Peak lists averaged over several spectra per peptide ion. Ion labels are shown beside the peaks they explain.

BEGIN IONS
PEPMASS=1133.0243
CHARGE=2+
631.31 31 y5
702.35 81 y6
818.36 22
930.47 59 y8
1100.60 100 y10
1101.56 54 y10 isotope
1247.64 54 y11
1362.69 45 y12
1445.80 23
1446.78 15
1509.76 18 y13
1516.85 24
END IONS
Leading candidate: FM(ox)SSSEAM(ox)DFGLLDALLETR
Reliability: 0.90
PTMs: oxidation on M2 and oxidation on M8
Calculated mass: 2264.0341 Da
Cleavages seen: 7 of 19
Residues whose order the peaks leave open: F1-A7, G11-L12, L13-D14, L16-R20

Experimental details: organism=Zea mays. For these spectra the fragmentation method was HCD. Fragment m/z values are accurate only to about 0.5.